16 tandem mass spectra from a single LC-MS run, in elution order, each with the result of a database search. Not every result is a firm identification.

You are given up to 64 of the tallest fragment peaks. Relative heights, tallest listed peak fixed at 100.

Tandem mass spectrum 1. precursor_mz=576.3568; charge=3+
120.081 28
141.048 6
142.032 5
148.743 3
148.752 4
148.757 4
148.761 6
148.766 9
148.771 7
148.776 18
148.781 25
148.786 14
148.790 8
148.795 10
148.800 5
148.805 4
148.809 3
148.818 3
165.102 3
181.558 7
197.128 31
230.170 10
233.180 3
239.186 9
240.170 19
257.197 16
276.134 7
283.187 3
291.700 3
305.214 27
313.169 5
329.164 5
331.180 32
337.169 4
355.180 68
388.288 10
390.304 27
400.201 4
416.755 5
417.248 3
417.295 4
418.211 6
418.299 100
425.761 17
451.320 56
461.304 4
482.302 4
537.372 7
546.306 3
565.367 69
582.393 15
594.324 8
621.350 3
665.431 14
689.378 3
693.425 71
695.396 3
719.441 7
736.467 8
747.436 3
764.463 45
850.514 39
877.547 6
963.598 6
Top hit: (+304.21)-LFQ(+0.98)RALQNK(+304.21), very likely
Explained intensity: 48%
Order not shown by the fragments: Q3-R4, A5-L6
Fragment annotation: 120.081 -> imm(F); 283.187 -> y2 2+; 305.214 -> tag ion; 390.304 -> a1; 416.755 -> b4-H2O 2+; 417.248 -> b4-NH3 2+; 418.299 -> b1; 425.761 -> b4 2+; 451.320 -> y1; 537.372 -> a2; 565.367 -> b2; 693.425 -> y3; 850.514 -> b4; 877.547 -> y5

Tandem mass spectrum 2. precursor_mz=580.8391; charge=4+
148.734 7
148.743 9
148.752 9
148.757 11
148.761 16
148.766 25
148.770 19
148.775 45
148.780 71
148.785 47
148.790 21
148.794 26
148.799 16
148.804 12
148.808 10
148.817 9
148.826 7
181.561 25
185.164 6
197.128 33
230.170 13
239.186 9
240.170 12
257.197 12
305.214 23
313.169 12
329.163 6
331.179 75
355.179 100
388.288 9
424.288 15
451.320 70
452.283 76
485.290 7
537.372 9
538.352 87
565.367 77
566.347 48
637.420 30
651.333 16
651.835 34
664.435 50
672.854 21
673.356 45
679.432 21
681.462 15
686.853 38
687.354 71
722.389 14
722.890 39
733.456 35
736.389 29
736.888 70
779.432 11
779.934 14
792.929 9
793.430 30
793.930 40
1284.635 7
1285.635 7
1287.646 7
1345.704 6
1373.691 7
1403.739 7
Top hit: (+304.21)-FQFLYDVQVPIVDK(+304.21) picked at isotope +1, toss-up
Fragment annotation: 305.214 -> tag ion; 424.288 -> a1; 451.320 -> y1; 452.283 -> b1; 566.347 -> y2; 1345.704 -> b8

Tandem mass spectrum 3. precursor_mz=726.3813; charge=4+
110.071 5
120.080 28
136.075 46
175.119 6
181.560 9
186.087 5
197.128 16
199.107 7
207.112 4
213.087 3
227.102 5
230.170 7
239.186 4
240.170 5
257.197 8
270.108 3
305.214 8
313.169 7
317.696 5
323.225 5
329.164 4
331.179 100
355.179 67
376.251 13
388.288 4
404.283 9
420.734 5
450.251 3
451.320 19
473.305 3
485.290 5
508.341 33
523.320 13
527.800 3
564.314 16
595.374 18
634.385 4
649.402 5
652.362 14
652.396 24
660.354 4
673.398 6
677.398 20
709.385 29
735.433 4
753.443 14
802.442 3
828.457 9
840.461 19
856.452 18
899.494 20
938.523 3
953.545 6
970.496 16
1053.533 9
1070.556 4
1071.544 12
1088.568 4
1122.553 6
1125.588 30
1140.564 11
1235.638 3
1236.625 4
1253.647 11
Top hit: (+304.21)-VC(+57.02)LYLTSC(+57.02)VNYVPEPENSALLR picked at isotope +1, very likely
Explained intensity: 24%
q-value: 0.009
Order not shown by the fragments: T6-V12, P13-E14, N17-L21
Fragment annotation: 136.075 -> imm(Y); 175.119 -> y1; 305.214 -> tag ion; 404.283 -> b1; 450.251 -> y8 2+; 564.314 -> b2; 649.402 -> a3; 673.398 -> y6; 677.398 -> b3; 802.442 -> y7; 840.461 -> b4; 899.494 -> y8; 953.545 -> b5; 1125.588 -> y10

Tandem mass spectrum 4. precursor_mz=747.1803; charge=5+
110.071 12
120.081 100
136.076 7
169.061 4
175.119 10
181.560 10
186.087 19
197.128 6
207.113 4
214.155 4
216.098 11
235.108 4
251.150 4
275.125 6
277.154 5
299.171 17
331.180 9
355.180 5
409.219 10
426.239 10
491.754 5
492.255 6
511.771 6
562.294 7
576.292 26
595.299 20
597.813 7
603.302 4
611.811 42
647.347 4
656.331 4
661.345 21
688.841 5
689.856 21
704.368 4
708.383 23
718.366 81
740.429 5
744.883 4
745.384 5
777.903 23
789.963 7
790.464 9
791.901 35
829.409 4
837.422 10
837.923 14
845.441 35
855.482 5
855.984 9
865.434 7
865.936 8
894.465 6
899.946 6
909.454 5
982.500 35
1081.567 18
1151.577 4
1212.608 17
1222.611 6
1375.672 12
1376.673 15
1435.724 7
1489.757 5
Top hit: (+304.21)-FRQDGNEAVGGFFSQIGQLYMVHHLWAYR picked at isotope +1, near certain
Explained intensity: 83%
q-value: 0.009
Order not shown by the fragments: F1-D4, G5-N6, S14-I16, G17-Q18, A27-Y28
Fragment annotation: 110.071 -> imm(H); 120.081 -> imm(F); 136.076 -> imm(Y); 175.119 -> y1; 186.087 -> internal GQ; 207.113 -> internal FS-CO; 216.098 -> internal SQ; 235.108 -> internal FS; 251.150 -> internal HL; 275.125 -> internal HH; 277.154 -> internal LY; 299.171 -> internal QIG; 409.219 -> y3; 426.239 -> b4 2+; 491.754 -> y7 2+; 492.255 -> y7 2+ iso1; 511.771 -> b6 2+; 576.292 -> b7 2+; 595.299 -> y4; 603.302 -> b8-NH3 2+; 611.811 -> b8 2+; 661.345 -> b9 2+; 689.856 -> b10 2+; 708.383 -> y5; 718.366 -> b11 2+; 744.883 -> y11 2+; 745.384 -> y11 2+ iso1; 791.901 -> b12 2+; 837.422 -> y13 2+; 837.923 -> y13 2+ iso1; 845.441 -> y6; 865.434 -> b13 2+; 865.936 -> b13 2+ iso1; 899.946 -> b14-H2O 2+; 982.500 -> y7; 1081.567 -> y8; 1151.577 -> b7; 1212.608 -> y9; 1222.611 -> b8; 1375.672 -> y10; 1376.673 -> y10 iso1; 1435.724 -> b11

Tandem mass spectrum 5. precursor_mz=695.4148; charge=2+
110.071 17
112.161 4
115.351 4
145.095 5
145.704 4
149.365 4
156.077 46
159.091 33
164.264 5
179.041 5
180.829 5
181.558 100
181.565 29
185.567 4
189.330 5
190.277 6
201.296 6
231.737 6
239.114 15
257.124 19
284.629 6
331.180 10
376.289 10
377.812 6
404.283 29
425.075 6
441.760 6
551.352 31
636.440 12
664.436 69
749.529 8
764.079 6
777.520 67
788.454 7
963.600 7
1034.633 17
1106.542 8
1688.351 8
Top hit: (+304.21)-VFLIWAVTH, near certain
Explained intensity: 60%
Order not shown by the fragments: none
Fragment annotation: 110.071 -> imm(H); 156.077 -> y1; 159.091 -> imm(W); 239.114 -> y2-H2O; 257.124 -> y2; 376.289 -> a1; 404.283 -> b1; 551.352 -> b2; 636.440 -> a3; 664.436 -> b3; 749.529 -> a4; 777.520 -> b4; 963.600 -> b5; 1034.633 -> b6

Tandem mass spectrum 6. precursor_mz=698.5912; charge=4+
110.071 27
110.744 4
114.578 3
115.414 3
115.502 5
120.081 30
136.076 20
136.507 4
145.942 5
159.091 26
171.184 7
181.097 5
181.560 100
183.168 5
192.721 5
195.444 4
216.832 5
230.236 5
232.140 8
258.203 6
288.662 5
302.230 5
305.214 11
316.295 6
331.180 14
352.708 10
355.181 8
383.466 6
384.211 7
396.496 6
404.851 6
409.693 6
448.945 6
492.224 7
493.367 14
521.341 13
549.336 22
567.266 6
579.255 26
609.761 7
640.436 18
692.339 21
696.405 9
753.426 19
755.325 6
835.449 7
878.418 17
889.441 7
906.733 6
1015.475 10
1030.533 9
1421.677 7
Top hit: (+304.21)-PFFGYNFGHYLEHWLSMEGR, near certain
Explained intensity: 47%
Order not shown by the fragments: P1-F2, Y5-N6, F7-E12, G19-R20
Fragment annotation: 110.071 -> imm(H); 120.081 -> imm(F); 136.076 -> imm(Y); 159.091 -> imm(W); 181.097 -> y3 2+; 232.140 -> y2; 305.214 -> tag ion; 492.224 -> y4; 521.341 -> a2; 549.336 -> b2; 579.255 -> y5; 692.339 -> y6; 696.405 -> b3; 753.426 -> b4; 878.418 -> y7; 1015.475 -> y8; 1030.533 -> b6

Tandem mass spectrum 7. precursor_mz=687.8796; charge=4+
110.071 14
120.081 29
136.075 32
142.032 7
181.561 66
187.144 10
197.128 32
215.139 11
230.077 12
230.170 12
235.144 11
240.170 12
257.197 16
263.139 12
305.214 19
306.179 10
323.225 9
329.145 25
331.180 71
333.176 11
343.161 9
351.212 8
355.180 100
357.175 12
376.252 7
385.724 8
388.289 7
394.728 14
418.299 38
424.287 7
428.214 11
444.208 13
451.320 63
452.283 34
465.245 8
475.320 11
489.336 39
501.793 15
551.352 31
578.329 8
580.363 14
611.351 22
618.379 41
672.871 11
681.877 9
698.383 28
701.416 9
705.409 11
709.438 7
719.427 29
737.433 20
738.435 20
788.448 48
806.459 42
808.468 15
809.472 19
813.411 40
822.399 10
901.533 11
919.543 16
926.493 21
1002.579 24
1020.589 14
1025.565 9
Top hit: (+304.21)-IAETSITINDVVYVIDSC(+57.02)K(+304.21), near certain
Explained intensity: 45%
Order not shown by the fragments: I8-Y13
Fragment annotation: 136.075 -> imm(Y); 305.214 -> tag ion; 306.179 -> y2 2+; 329.145 -> internal NDV; 343.161 -> internal IND; 418.299 -> b1; 428.214 -> internal NDVV; 444.208 -> internal TIND; 451.320 -> y1; 489.336 -> b2; 611.351 -> y2; 618.379 -> b3; 698.383 -> y3; 701.416 -> b4-H2O; 719.427 -> b4; 788.448 -> b5-H2O; 806.459 -> b5; 813.411 -> y4; 901.533 -> b6-H2O; 919.543 -> b6; 926.493 -> y5; 1002.579 -> b7-H2O; 1020.589 -> b7; 1025.565 -> y6

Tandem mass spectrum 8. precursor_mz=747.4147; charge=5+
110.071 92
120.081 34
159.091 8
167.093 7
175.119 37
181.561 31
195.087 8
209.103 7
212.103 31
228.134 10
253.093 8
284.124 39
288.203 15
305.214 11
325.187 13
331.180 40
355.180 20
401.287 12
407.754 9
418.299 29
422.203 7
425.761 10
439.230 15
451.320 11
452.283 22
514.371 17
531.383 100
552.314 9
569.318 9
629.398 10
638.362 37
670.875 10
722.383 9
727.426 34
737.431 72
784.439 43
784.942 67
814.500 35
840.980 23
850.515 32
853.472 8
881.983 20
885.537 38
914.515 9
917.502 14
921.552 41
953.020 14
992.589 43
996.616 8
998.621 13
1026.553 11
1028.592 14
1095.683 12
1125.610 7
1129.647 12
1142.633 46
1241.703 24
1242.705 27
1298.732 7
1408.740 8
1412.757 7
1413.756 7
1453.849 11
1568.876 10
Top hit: (+304.21)-FWVLAAHPNLNLFAAGHDGGMIVFK(+304.21)LER picked at isotope +1, near certain
Explained intensity: 56%
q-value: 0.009
Order not shown by the fragments: P8-N9, L10-N11, D18-I22, F24-E27
Fragment annotation: 110.071 -> imm(H); 120.081 -> imm(F); 159.091 -> imm(W); 167.093 -> internal GH-CO; 175.119 -> y1; 195.087 -> internal GH; 209.103 -> internal AH; 212.103 -> internal PN; 228.134 -> internal NL; 253.093 -> internal HD; 305.214 -> tag ion; 325.187 -> internal PNL; 439.230 -> internal PNLN; 452.283 -> b1; 552.314 -> internal PNLNL; 569.318 -> y12 3+; 638.362 -> b2; 670.875 -> b9 2+; 737.431 -> b3; 784.439 -> b11 2+; 784.942 -> y11 2+; 840.980 -> b12 2+; 850.515 -> b4; 853.472 -> y12 2+; 881.983 -> y13 2+; 914.515 -> b13 2+; 917.502 -> y14 2+; 921.552 -> b5; 953.020 -> y15 2+; 992.589 -> b6; 996.616 -> y5; 1026.553 -> y16 2+; 1095.683 -> y6; 1129.647 -> b7; 1568.876 -> y11

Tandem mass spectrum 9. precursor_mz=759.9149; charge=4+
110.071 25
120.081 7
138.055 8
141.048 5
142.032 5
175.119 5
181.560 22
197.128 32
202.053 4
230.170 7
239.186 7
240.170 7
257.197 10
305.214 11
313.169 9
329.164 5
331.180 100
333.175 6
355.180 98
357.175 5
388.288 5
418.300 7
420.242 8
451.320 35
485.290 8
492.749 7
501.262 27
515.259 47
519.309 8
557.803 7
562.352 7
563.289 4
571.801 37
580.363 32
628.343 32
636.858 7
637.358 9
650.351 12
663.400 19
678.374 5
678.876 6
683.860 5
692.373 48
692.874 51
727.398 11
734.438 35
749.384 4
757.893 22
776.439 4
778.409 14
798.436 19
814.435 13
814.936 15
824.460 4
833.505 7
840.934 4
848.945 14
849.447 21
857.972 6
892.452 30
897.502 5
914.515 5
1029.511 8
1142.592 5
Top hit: (+304.21)-DVMQNHLLQMLC(+57.02)LVAMEK(+304.21)PAS, very likely
Explained intensity: 38%
Order not shown by the fragments: C12-S21
Fragment annotation: 110.071 -> imm(H); 305.214 -> tag ion; 420.242 -> b1; 515.259 -> b6 2+; 519.309 -> b2; 563.289 -> b7-NH3 2+; 571.801 -> b7 2+; 628.343 -> b8 2+; 650.351 -> b3; 683.860 -> b9-NH3 2+; 692.373 -> b9 2+; 692.874 -> b9 2+ iso1; 749.384 -> b10-NH3 2+; 757.893 -> b10 2+; 778.409 -> b4; 814.435 -> b11 2+; 814.936 -> b11 2+ iso1; 892.452 -> b5; 1029.511 -> b6; 1142.592 -> b7

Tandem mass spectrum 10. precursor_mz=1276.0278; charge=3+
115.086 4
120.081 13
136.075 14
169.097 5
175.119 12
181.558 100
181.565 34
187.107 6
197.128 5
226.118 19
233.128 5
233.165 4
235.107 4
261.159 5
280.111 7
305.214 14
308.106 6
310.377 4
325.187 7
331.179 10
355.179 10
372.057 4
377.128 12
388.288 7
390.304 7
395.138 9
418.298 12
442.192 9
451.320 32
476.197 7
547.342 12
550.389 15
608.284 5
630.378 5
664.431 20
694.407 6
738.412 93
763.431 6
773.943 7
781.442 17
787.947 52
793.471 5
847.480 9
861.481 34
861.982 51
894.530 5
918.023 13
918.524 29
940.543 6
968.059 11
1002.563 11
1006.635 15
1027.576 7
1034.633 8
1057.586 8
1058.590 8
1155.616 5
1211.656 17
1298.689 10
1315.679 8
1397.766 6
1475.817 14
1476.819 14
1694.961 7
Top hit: (+304.21)-LRPLSYPQTDVFLVC(+57.02)FSVVSPSSFENVK(+304.21) picked at isotope +2, near certain
Explained intensity: 64%
Order not shown by the fragments: R2-Y6, P7-Q8, T9-D10, V14-V18, P21-S22
Fragment annotation: 120.081 -> imm(F); 136.075 -> imm(Y); 169.097 -> internal SV-H2O; 187.107 -> internal SV; 226.118 -> internal PQ; 233.165 -> internal FL-CO; 235.107 -> internal FS; 261.159 -> internal FL; 280.111 -> internal C(+57.02)F-CO; 305.214 -> tag ion; 308.106 -> internal C(+57.02)F; 377.128 -> internal C(+57.02)FS-H2O; 390.304 -> a1; 395.138 -> internal C(+57.02)FS; 418.298 -> b1; 442.192 -> internal PQTD; 451.320 -> y1; 550.389 -> y2; 630.378 -> b8 2+; 664.431 -> y3; 738.412 -> b10 2+; 787.947 -> b11 2+; 793.471 -> y4; 861.481 -> b12 2+; 861.982 -> b12 2+ iso1; 918.023 -> b13 2+; 918.524 -> b13 2+ iso1; 940.543 -> y5; 1006.635 -> a6; 1027.576 -> y6; 1034.633 -> b6; 1155.616 -> b17-H2O 2+; 1211.656 -> y8; 1298.689 -> y9; 1397.766 -> y10; 1475.817 -> b10; 1476.819 -> b10 iso1

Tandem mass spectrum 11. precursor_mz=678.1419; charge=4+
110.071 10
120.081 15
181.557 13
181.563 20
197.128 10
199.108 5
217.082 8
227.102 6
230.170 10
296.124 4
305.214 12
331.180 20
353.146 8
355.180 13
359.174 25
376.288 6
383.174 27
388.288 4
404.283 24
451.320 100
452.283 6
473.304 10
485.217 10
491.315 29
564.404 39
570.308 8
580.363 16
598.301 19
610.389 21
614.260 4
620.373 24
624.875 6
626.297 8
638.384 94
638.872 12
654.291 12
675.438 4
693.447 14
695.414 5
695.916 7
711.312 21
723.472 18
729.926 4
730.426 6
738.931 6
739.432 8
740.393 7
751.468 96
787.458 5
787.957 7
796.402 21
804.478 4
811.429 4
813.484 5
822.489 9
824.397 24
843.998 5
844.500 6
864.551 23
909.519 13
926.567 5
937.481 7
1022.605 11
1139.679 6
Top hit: (+304.21)-FIFTLVGGHISPLLVAC(+57.02)EK(+304.21), very likely
Explained intensity: 25%
Order not shown by the fragments: I2-T4, V6-G8, L14-V15
Fragment annotation: 110.071 -> imm(H); 120.081 -> imm(F); 305.214 -> tag ion; 451.320 -> y1; 452.283 -> b1; 580.363 -> y2; 638.872 -> b9 2+; 695.414 -> b10 2+; 695.916 -> b10 2+ iso1; 729.926 -> b11-H2O 2+; 730.426 -> b11-H2O 2+ iso1; 738.931 -> b11 2+; 739.432 -> b11 2+ iso1; 740.393 -> y3; 787.458 -> b12 2+; 787.957 -> b12 2+ iso1; 811.429 -> y4; 813.484 -> b4; 843.998 -> b13 2+; 844.500 -> b13 2+ iso1; 926.567 -> b5; 1139.679 -> b8

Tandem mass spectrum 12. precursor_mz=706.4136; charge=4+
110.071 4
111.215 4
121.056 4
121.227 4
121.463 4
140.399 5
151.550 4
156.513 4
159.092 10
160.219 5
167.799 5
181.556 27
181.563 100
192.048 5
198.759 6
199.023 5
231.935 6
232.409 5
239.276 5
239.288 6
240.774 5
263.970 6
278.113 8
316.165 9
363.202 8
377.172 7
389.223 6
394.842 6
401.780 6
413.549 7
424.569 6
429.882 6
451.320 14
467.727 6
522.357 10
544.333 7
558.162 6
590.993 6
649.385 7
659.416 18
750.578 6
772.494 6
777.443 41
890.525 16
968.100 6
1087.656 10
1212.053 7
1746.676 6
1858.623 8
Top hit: (+304.21)-TAATAGIIGWVYGGIPAFIHAK(+304.21), very likely
Explained intensity: 34%
Order not shown by the fragments: T1-T4, A5-G6, I8-I15, P16-F18
Fragment annotation: 110.071 -> imm(H); 159.092 -> imm(W); 278.113 -> internal YGG; 316.165 -> internal PAF; 451.320 -> y1; 522.357 -> y2; 544.333 -> y7 2+; 649.385 -> b4; 659.416 -> y3; 772.494 -> y4; 777.443 -> b6; 890.525 -> b7; 1087.656 -> y7

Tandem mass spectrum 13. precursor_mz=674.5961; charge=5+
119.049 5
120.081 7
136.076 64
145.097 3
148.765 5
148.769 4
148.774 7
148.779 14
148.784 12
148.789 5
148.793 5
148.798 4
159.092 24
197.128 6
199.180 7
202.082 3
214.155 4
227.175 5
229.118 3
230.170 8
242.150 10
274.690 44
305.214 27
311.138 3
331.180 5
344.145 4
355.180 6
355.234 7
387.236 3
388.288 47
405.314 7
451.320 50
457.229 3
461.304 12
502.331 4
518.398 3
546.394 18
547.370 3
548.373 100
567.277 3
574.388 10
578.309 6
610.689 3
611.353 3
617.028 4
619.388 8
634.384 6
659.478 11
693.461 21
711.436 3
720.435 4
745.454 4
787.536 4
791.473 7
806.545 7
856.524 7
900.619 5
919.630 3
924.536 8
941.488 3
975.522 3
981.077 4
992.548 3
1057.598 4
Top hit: ATWK(+304.21)SNYFLK(+304.21)IIQLLDDYPK(+304.21), very likely
Explained intensity: 72%
Order not shown by the fragments: A1-K4, S5-N6, F8-K10, I12-L15
Fragment annotation: 120.081 -> imm(F); 136.076 -> imm(Y); 145.097 -> a2; 159.092 -> imm(W); 199.180 -> internal II-CO; 202.082 -> internal SN; 214.155 -> internal IQ-CO; 227.175 -> internal II; 229.118 -> internal LD; 242.150 -> internal IQ; 274.690 -> y2 2+; 305.214 -> tag ion; 311.138 -> internal YF; 331.180 -> a3; 344.145 -> internal LDD; 355.234 -> internal IIQ; 387.236 -> b4-H2O 2+; 451.320 -> y1; 457.229 -> internal LLDD; 518.398 -> internal LK(+304.21)-CO; 546.394 -> internal LK(+304.21); 548.373 -> y2; 578.309 -> b7 2+; 619.388 -> internal WK(+304.21); 634.384 -> internal K(+304.21)SN; 659.478 -> internal LK(+304.21)I; 693.461 -> internal FLK(+304.21); 711.436 -> y3; 720.435 -> internal TWK(+304.21); 787.536 -> internal K(+304.21)IIQ; 791.473 -> b4; 806.545 -> internal FLK(+304.21)I; 856.524 -> internal YFLK(+304.21); 924.536 -> b10 2+; 941.488 -> y5; 975.522 -> b6-NH3; 981.077 -> b11 2+; 992.548 -> b6

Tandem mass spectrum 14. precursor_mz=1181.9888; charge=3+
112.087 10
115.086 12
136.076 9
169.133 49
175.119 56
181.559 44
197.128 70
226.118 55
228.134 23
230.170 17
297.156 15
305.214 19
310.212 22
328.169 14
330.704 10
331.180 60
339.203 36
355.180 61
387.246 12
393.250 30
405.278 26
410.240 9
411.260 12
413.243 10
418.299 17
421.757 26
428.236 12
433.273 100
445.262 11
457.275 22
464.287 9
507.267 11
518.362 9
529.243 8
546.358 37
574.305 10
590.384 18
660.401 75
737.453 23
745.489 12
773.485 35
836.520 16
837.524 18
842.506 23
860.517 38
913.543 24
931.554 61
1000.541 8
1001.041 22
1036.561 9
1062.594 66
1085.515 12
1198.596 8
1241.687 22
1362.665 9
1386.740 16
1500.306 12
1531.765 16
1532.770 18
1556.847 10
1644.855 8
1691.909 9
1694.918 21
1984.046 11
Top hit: (+304.21)-LLYDM(+15.99)FVNFPDQPVVWREISIITSALR picked at isotope +1, toss-up or (+304.21)-QLRAGNGLLM(+15.99)TPC(+57.02)YTANFVAPEVLK(+304.21)R, long shot
Fragment annotation, assuming the first: 112.087 -> imm(R-NH3); 136.076 -> imm(Y); 175.119 -> y1; 305.214 -> tag ion; 330.704 -> y6 2+; 387.246 -> y7 2+; 418.299 -> b1; 421.757 -> y8-H2O 2+; 660.401 -> y6; 773.485 -> y7; 842.506 -> y8-H2O; 860.517 -> y8

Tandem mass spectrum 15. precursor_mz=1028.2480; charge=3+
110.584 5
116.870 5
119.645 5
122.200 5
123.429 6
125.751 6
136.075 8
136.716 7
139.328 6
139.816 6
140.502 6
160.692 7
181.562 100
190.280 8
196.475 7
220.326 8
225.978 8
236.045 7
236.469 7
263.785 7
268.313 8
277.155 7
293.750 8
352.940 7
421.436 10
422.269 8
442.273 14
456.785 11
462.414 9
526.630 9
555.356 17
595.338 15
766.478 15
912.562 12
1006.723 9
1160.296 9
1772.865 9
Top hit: (+304.21)-HLPFIYNLSSISIYSYLPAFK(+304.21) picked at isotope +1, very likely
Explained intensity: 23%
Order not shown by the fragments: P3-I5, Y6-N7, L8-L17, P18-K21
Fragment annotation: 136.075 -> imm(Y); 442.273 -> b1; 456.785 -> b5 2+; 555.356 -> b2; 595.338 -> b7 2+; 766.478 -> y4; 912.562 -> b5

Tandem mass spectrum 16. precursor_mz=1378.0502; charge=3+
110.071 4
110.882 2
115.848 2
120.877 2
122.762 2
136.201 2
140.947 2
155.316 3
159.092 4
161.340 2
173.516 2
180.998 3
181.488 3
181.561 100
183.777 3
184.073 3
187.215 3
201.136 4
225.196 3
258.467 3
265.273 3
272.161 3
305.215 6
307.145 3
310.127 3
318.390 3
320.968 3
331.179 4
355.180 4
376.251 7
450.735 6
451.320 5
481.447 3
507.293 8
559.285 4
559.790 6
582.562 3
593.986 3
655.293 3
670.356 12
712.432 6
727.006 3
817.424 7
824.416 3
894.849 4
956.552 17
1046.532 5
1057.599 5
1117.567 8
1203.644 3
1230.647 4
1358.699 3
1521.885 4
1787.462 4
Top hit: (+304.21)-AMYFTQALQAGTVWVNTYNIVTC(+57.02)HTPFGGFK(+304.21) picked at isotope +1, very likely
Explained intensity: 31%
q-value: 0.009
Order not shown by the fragments: T5-Q6, A10-H24, P26-F27, G28-F30
Fragment annotation: 110.071 -> imm(H); 159.092 -> imm(W); 305.215 -> tag ion; 376.251 -> b1; 451.320 -> y1; 507.293 -> b2; 670.356 -> b3; 712.432 -> y4; 817.424 -> b4; 956.552 -> y6; 1046.532 -> b6; 1057.599 -> y7; 1117.567 -> b7; 1230.647 -> b8; 1358.699 -> b9

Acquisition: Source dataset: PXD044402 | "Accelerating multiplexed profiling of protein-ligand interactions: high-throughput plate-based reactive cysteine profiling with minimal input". Species of origin: Homo sapiens. The study develops a plate-based, low-input, 18-plex TMT reactive cysteine profiling platform and uses it to screen electrophile libraries and covalent drugs for cysteine engagement in native human cell proteomes. Compound-treated lysates are labelled with a desthiobiotin iodoacetamide probe, multiplexed with TMT, enriched on streptavidin and analysed by LC-MS/MS. Conditions of this sample: strain: HEK293T; material: cell lysate; extract: DBIA-labelled cysteine peptides, streptavidin enrichment. Digested with trypsin. MS/MS on Orbitrap Eclipse, fragmentation by HCD.